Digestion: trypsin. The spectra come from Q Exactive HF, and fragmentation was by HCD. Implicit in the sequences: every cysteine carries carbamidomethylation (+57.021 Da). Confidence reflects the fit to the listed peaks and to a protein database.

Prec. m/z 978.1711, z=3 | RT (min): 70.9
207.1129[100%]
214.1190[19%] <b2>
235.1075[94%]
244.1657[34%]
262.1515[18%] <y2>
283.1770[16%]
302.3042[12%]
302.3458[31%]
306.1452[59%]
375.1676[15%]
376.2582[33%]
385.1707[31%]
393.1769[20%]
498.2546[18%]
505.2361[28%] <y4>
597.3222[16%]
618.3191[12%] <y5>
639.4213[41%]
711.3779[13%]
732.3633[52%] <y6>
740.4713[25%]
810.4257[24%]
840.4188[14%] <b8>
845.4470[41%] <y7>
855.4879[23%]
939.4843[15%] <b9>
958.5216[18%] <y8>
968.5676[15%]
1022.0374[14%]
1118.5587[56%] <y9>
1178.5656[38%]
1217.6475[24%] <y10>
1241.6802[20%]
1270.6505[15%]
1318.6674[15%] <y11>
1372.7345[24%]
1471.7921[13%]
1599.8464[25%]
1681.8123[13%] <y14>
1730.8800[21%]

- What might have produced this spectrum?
  VNAANLEQVAAGITDFTVCLLNLNESR
Estimated confidence: 99%
Probable second peptide in the scan: SFASPSAEIVNVMGAVMCLLDTPGKLPK, 3+, precursor 978.17. Ions: 235.11 is b2, 244.17 is y2, 306.15 is b3, 393.18 is b4, 639.42 is y6, 855.49 is y8, 1372.73 is y12, 1471.79 is y13, 1599.85 is y15